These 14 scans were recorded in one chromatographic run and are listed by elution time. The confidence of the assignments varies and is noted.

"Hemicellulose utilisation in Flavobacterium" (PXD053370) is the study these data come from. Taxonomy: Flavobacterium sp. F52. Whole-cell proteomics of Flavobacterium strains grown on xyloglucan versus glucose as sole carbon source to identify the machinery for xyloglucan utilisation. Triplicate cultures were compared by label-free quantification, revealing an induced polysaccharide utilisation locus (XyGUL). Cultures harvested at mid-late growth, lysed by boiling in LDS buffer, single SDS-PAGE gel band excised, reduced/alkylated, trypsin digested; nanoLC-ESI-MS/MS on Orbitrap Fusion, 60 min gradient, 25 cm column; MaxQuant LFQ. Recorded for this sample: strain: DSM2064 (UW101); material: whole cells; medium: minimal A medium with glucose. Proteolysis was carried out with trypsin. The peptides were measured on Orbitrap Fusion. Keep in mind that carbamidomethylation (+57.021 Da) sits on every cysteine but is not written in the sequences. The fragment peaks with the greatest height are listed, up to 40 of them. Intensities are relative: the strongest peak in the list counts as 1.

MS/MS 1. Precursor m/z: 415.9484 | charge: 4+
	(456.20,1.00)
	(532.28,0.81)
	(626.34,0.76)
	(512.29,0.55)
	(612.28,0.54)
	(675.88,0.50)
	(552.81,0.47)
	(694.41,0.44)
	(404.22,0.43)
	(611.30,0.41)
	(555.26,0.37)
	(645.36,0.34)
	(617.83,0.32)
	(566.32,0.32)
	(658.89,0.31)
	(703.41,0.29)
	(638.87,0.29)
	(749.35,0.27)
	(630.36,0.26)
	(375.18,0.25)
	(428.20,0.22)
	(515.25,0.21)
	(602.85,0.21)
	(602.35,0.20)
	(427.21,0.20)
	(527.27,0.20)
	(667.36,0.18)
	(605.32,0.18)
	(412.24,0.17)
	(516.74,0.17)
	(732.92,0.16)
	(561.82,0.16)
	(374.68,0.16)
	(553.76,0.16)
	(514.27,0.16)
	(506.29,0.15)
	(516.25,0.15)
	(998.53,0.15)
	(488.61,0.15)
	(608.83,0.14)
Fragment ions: 427.21: y3, 749.35: y6, 375.18: y6 2+, 456.20: b5, 555.26: b6, 612.28: b7, 553.76: b12 2+, 516.25: b11-H2O 2+, 516.74: b11-NH3 2+, 428.20: a5, 527.27: a6
Candidate sequences:
#1 HGFGGVGQATHGQHN(deam)R - moderate, 65%
#2 none of these - very weak, 35%

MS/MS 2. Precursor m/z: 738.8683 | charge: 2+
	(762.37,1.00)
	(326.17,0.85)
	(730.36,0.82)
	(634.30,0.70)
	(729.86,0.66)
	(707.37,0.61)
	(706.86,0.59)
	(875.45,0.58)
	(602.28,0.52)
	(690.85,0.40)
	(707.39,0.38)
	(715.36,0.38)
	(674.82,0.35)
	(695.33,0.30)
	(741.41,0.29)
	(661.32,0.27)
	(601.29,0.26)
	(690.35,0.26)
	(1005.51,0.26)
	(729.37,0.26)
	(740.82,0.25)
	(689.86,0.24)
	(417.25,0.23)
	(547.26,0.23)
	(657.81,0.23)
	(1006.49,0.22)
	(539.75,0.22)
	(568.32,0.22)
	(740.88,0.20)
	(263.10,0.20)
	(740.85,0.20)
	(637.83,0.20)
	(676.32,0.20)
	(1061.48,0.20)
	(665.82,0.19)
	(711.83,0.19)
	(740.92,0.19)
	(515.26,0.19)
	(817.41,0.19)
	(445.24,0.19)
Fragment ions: 417.25: y3, 661.32: y5, 762.37: y6, 875.45: y7, 690.35: y11 2+, 326.17: b3, 602.28: b5, 715.36: b6, 665.82: b11 2+, 515.26: y4-NH3, 729.86: precursor-H2O 2+, 730.36: precursor-NH3 2+, 263.10: int DF, 690.85: y11 2+ isotope
Candidate sequences:
#1 PLDFEITEDRNK - very strong, 99%
Elemental formula: C64H101N17O23

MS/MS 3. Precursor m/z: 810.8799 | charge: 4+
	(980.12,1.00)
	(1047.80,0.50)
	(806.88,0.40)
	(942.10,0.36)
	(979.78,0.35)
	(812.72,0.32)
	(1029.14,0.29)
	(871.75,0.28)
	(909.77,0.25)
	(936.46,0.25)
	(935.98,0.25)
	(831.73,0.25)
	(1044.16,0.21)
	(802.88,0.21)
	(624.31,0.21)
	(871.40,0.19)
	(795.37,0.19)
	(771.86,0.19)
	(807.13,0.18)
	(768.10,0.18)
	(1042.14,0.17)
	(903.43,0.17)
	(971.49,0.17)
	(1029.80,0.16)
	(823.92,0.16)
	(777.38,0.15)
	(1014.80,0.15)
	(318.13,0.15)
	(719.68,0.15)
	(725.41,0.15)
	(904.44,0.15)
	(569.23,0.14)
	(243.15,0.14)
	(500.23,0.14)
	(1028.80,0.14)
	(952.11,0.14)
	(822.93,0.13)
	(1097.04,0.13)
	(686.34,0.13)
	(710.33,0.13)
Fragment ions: 725.41: y6, 822.93: y14 2+, 935.98: y16 2+, 624.31: y16 3+, 971.49: y17 2+, 903.43: y23 3+, 979.78: y25 3+, 1028.80: y26 3+, 771.86: y26 4+, 1047.80: y27 3+, 980.12: y25 3+ isotope, 1029.14: y26 3+ isotope
Candidate sequences:
#1 VGFNN(deam)SEYHSYAPEANKNTDLYWLAAHK - very weak, 25%
#2 VGFN(deam)NSEYHSYAPEANKNTDLYWLAAHK - very weak, 25%
#3 VGFNNSEYHSYAPEANKNTDLYWLAAHK as its M+1 isotope - very weak, 10%
#4 VGFNNSEYHSYAPEAN(deam)KNTDLYWLAAHK - very weak, 5%
#5 none of these - very weak, 35%

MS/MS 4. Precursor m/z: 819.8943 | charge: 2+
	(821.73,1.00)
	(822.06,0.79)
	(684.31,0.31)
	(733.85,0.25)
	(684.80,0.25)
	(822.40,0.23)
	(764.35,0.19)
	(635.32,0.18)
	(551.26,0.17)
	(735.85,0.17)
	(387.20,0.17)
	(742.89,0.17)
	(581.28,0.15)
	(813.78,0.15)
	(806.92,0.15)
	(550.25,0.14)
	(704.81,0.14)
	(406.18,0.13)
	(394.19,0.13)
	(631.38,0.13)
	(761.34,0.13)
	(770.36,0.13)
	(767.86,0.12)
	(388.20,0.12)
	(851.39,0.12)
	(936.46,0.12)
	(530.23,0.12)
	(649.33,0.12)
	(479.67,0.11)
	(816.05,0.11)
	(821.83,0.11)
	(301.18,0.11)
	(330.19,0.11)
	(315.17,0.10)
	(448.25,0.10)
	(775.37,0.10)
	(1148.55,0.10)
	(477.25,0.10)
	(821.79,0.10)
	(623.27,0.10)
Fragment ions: 387.20: y3, 550.25: y4, 649.33: y5, 764.35: y6, 684.31: y12 2+, 733.85: y13 2+, 775.37: y14-H2O 2+
Candidate sequences:
#1 ATVGFN(deam)NIGDVYPDR - very weak, 30%
#2 ATVGFNN(deam)IGDVYPDR - very weak, 25%
#3 ATVGFNNIGDVYPDR as its M+1 isotope - very weak, 5%
#4 none of these - weak, 40%

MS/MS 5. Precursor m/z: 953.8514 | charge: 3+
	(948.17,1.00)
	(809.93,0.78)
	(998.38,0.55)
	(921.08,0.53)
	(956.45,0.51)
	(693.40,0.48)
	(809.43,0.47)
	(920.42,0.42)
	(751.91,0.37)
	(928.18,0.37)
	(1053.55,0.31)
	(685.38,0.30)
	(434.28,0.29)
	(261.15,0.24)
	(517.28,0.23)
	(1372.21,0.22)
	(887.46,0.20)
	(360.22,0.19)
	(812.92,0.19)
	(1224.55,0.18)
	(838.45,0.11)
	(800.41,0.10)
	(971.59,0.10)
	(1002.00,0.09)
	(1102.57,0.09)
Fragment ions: 261.15: y2, 360.22: y3, 971.59: y9, 685.38: b6, 751.91: b14 2+, 809.43: b15 2+, 887.46: b17 2+, 1002.00: b19 2+, 838.45: b8-NH3, 800.41: b15-H2O 2+, 948.17: precursor-NH3 3+, 809.93: b15 2+ isotope
Candidate sequences:
#1 KVETNIIGKPFSTSN(deam)GVDNTVLIAVNK - strong, 85%
#2 none of these - very weak, 15%
Elemental formula: C126H211N33O42

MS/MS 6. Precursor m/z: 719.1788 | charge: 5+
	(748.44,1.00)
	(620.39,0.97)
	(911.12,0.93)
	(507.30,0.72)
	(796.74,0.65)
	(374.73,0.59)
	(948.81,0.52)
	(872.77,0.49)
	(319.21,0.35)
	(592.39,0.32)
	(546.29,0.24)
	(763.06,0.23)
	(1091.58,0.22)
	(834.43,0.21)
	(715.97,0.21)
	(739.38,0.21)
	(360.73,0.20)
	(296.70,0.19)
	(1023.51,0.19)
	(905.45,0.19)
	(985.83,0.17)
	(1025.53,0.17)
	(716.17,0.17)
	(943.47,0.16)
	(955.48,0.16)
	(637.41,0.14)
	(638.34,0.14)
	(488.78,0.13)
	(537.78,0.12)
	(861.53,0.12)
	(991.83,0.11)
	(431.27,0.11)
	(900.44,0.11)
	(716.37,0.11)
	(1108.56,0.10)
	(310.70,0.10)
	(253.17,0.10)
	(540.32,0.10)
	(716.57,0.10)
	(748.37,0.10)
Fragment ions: 540.32: y4, 1025.53: y8, 638.34: y10 2+, 1023.51: y16 2+, 1108.56: y18 2+, 739.38: y18 3+, 763.06: y19 3+, 796.74: y20 3+, 834.43: y21 3+, 872.77: y22 3+, 911.12: y23 3+, 948.81: y24 3+, 507.30: b4, 620.39: b5, 310.70: b5 2+, 748.44: b6, 374.73: b6 2+, 861.53: b7, 431.27: b7 2+, 488.78: b8 2+, 1091.58: b9, 546.29: b9 2+, 537.78: b9-NH3 2+, 592.39: a5
Candidate sequences:
#1 (+26)-IRPNIQLDDITAGIHNNYELHLEQVEQHKK - weak, 40%
#2 none of these - weak, 60%

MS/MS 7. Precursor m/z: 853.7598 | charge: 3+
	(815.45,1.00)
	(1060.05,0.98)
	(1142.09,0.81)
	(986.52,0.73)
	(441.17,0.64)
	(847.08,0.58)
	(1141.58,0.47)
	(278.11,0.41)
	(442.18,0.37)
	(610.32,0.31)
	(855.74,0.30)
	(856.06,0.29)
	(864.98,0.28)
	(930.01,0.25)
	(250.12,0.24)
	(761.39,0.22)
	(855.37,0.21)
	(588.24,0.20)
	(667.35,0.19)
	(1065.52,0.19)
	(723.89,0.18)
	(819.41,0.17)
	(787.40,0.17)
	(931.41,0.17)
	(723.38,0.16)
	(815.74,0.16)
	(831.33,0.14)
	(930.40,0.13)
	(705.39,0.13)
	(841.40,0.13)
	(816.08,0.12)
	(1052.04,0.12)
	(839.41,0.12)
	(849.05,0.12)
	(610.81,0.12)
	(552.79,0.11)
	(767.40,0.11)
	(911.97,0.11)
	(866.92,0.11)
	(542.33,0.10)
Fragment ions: 542.33: y5, 705.39: y6, 610.32: y11 2+, 815.45: y15 2+, 864.98: y16 2+, 986.52: y18 2+, 1060.05: y19 2+, 1141.58: y20 2+, 761.39: y20 3+, 278.11: b2, 441.17: b3, 588.24: b4, 831.33: b6, 930.40: b7, 250.12: a2, 1142.09: y20 2+ isotope
Candidate sequences:
#1 NYYFDQVPLTVN(deam)GKVDYPAINK - moderate, 80%
#2 none of these - very weak, 20%

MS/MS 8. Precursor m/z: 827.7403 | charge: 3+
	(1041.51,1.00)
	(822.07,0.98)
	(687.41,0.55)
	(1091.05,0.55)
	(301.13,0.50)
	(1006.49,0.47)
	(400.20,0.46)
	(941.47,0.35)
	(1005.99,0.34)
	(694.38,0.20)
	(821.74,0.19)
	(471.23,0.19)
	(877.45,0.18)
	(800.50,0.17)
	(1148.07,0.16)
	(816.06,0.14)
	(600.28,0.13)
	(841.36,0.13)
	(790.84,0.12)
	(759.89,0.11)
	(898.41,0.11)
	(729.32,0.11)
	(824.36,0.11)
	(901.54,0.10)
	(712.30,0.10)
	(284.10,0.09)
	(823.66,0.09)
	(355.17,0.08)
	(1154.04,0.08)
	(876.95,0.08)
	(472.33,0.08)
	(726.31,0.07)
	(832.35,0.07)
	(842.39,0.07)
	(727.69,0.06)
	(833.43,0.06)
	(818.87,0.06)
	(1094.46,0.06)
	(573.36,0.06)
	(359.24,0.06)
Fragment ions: 359.24: y3, 472.33: y4, 573.36: y5, 687.41: y6, 800.50: y7, 901.54: y8, 694.38: y12 2+, 759.89: y13 2+, 833.43: y14 2+, 876.95: y15 2+, 941.47: y16 2+, 1005.99: y17 2+, 1041.51: y18 2+, 1091.05: y19 2+, 727.69: y19 3+, 1148.07: y20 2+, 301.13: b2, 400.20: b3, 471.23: b4, 600.28: b5, 729.32: b6, 1094.46: b9, 726.31: b12 2+, 790.84: b13 2+, 841.36: b14 2+, 1154.04: b20 2+, 284.10: b2-NH3, 712.30: b6-NH3, 832.35: b14-H2O 2+, 821.74: precursor-H2O 3+, 822.07: precursor-NH3 3+, 1006.49: y17 2+ isotope
Candidate sequences:
#1 WNVAEESFMKN(deam)NETINTLALR - moderate, 65%
#2 WNVAEESFMKNN(deam)ETINTLALR - very weak, 35%
Positional isomers that this scan does not fully resolve.

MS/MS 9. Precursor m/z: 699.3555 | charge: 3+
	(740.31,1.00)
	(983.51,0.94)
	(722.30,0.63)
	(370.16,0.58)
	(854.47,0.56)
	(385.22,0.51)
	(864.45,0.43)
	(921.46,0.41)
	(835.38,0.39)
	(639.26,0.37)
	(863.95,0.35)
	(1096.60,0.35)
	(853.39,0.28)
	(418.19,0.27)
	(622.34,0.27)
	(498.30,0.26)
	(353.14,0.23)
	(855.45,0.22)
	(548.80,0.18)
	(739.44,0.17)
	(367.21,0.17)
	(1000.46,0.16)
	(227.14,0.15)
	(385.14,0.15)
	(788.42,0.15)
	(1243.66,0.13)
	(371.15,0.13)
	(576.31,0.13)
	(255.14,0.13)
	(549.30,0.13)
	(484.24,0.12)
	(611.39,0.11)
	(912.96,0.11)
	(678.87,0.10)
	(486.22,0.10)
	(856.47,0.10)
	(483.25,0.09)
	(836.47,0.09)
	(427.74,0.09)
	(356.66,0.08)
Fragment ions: 385.22: y3, 498.30: y4, 611.39: y5, 739.44: y6, 854.47: y7, 427.74: y7 2+, 983.51: y8, 1096.60: y9, 548.80: y9 2+, 1243.66: y10, 622.34: y10 2+, 678.87: y11 2+, 863.95: y15 2+, 921.46: y16 2+, 255.14: b2, 370.16: b3, 639.26: b6, 740.31: b7, 853.39: b8, 1000.46: b9, 367.21: y3-H2O, 836.47: y7-H2O, 483.25: y8-H2O 2+, 855.45: y15-NH3 2+, 912.96: y16-NH3 2+, 722.30: b7-H2O, 835.38: b8-H2O, 371.15: int PGDT, 385.14: int DPGD, 484.24: int PGDTL, 486.22: int LEDQ, 864.45: y15 2+ isotope
Candidate sequences:
#1 (+26)-VEDPGDTLFLEDQLIHTK - strong, 90%

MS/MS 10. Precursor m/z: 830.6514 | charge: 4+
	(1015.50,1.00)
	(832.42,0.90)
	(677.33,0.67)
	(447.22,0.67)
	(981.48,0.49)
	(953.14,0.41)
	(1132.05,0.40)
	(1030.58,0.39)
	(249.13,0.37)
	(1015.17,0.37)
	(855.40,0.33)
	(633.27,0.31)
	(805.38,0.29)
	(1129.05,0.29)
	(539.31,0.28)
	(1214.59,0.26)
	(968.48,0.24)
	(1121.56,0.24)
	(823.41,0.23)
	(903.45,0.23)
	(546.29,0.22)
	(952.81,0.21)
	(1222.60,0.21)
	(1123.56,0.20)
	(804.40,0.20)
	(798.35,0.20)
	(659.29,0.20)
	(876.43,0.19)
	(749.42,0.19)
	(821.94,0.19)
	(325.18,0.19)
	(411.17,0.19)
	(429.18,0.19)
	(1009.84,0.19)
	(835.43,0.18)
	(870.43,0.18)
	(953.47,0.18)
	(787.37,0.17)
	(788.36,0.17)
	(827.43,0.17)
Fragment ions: 447.22: y4, 546.29: y5, 677.33: y6, 805.38: y7, 876.43: y8, 870.43: y24 3+, 903.45: y25 3+, 981.48: y27 3+, 1015.17: y28 3+, 1222.60: b22 2+, 788.36: y7-NH3, 1132.05: b21-H2O 2+, 249.13: a2, 1015.50: y28 3+ isotope
Candidate sequences:
#1 EFTSFVGMHPIPVLHGMTIGEYAQMVN(deam)GQK - moderate, 70%
#2 none of these - very weak, 30%

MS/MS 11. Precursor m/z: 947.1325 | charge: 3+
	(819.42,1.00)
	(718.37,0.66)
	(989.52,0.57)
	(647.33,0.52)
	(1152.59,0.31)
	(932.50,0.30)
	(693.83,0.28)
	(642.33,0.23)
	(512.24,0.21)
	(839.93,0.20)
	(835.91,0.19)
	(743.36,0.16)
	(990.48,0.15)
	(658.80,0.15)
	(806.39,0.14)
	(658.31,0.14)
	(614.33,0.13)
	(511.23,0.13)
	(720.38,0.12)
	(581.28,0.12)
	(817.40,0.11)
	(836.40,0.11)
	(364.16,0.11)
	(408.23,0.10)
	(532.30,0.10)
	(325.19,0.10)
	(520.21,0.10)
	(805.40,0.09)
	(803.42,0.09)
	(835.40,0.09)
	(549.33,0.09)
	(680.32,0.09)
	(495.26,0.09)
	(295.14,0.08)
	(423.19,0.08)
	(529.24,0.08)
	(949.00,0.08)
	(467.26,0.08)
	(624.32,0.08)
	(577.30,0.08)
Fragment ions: 532.30: y5, 647.33: y6, 718.37: y7, 819.42: y8, 932.50: y9, 989.52: y10, 495.26: y10 2+, 1152.59: y11, 839.93: y17 2+, 295.14: b2, 529.24: b4, 642.33: b5, 805.40: b6, 990.48: b8, 364.16: b3-H2O, 511.23: b4-H2O, 624.32: b5-H2O, 614.33: a5, 325.19: int PGAV, 423.19: int TTYG
Candidate sequences:
#1 FFSFLYGQGNPGAVTTYGLTAN(deam)GNLTK - strong, 95%
Elemental formula: C131H191N31O40

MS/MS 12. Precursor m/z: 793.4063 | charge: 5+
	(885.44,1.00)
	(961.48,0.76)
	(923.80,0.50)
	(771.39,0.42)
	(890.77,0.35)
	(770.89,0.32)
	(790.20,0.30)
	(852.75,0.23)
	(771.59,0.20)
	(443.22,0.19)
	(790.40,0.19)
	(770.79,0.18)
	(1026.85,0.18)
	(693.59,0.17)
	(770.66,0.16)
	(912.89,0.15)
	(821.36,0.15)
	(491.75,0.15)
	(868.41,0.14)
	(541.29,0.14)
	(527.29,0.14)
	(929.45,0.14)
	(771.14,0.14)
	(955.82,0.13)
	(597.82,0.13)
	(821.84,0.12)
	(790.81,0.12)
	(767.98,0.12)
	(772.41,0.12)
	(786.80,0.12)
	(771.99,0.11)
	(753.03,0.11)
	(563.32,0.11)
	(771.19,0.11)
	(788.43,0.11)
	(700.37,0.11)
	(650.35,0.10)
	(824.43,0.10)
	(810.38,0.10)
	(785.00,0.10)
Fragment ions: 563.32: y5, 650.35: y6, 810.38: y7, 821.36: y14 2+, 890.77: y23 3+, 923.80: y24 3+, 961.48: y25 3+, 1026.85: y27 3+, 770.79: y35 5+, 700.37: b7, 771.39: b8, 885.44: b9, 868.41: b9-NH3
Candidate sequences:
#1 LPTGPYAANPVIVN(deam)ALDKLFILHADHEQNCSTSTVR - very weak, 30%
#2 LPTGPYAANPVIVNALDKLFILHADHEQNCSTSTVR as its M+1 isotope - very weak, 25%
#3 LPTGPYAANPVIVNALDKLFILHADHEQN(deam)CSTSTVR - very weak, 20%
#4 none of these - very weak, 25%

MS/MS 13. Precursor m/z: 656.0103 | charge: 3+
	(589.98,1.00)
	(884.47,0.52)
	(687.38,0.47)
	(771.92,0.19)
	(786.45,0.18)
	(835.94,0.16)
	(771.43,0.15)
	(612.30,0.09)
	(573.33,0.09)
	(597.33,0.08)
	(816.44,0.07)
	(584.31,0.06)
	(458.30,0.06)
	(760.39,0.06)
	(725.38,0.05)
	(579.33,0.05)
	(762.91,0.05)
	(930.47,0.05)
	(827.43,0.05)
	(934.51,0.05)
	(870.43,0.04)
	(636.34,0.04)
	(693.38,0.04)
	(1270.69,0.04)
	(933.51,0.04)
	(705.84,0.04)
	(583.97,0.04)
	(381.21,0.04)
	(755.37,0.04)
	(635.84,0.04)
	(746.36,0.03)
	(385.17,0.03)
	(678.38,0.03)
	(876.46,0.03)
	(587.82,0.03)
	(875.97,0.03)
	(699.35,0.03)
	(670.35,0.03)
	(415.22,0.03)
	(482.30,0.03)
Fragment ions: 458.30: y4, 573.33: y5, 687.38: y6, 786.45: y7, 933.51: y8, 597.33: b6, 760.39: b7, 670.35: y6-NH3, 579.33: b6-H2O, 934.51: y8 isotope
Candidate sequences:
#1 AIGQNLYCIFVNN(deam)GLLR - strong, 90%
Elemental formula: C88H140N24O25S

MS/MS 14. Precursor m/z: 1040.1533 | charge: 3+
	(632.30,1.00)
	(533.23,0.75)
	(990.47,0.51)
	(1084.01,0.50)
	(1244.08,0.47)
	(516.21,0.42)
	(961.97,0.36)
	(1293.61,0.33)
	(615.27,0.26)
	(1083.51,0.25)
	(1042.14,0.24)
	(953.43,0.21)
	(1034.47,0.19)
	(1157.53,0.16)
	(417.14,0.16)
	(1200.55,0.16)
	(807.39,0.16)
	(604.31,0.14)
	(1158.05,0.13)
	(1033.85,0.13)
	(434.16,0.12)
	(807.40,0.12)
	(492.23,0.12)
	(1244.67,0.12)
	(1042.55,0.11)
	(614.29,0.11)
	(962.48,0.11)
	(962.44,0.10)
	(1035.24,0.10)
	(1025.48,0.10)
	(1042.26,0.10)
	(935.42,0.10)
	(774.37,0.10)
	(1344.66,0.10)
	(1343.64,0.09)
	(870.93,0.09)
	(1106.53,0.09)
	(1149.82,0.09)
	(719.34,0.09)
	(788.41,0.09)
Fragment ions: 961.97: y16 2+, 990.47: y17 2+, 1083.51: y18 2+, 1200.55: y20 2+, 1244.08: y21 2+, 1293.61: y22 2+, 434.16: b4, 533.23: b5, 632.30: b6, 719.34: b7, 953.43: b9, 417.14: b4-NH3, 516.21: b5-NH3, 614.29: b6-H2O, 615.27: b6-NH3, 935.42: b9-H2O, 604.31: a6, 1034.47: precursor-NH3 3+, 1084.01: y18 2+ isotope
Candidate sequences:
#1 N(deam)GFNVVSSFWGPLTEDM(ox)SFVDHIEFVK - moderate, 75%
#2 NGFN(deam)VVSSFWGPLTEDM(ox)SFVDHIEFVK - very weak, 10%
Positional isomers that this scan does not fully resolve.